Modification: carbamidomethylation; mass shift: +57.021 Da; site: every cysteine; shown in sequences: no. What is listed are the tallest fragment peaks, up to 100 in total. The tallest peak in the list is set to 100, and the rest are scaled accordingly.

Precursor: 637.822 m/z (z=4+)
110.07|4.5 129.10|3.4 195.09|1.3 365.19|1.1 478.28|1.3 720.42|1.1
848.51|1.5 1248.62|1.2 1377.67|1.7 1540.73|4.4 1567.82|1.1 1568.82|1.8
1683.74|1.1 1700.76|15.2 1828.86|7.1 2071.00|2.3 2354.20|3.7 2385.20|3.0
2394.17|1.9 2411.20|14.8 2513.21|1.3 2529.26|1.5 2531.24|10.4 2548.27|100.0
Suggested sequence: HGGLINKKCYEMASHLRRSQY
Reliability: fairly high
PTMs: only the fixed ones | Theoretical neutral mass: 2547.2587 Da | Backbone bonds with an ion: 9 of 20 | From protein: Profilin-1 (PFN1, P07737) | Protein's organism: Homo sapiens | Observed mass: 2547.259 Da
Identified fragments: {"precursor": 2548.27, "y13": 1700.76, "y20": 2411.20, "y14": 1828.86, "Imm-H": 110.07, "y12": 1540.73, "y19": 2354.20, "y16": 2071.00, "y20-NH3": 2394.17, "y11": 1377.67, "b8": 848.51, "b5": 478.28, "b2": 195.09, "y10": 1248.62, "y13-NH3": 1683.74, "b7": 720.42, "b4": 365.19}

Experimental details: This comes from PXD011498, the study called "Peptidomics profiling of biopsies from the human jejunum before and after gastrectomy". Organism of origin: Homo sapiens. The sample: material: jejunum biopsy tissue; extract: peptides, guanidine HCl homogenate, acetonitrile precipitation, HLB solid phase extraction, reduced and alkylated. Digestion protocol: none (no protease). Instrument used: Q Exactive.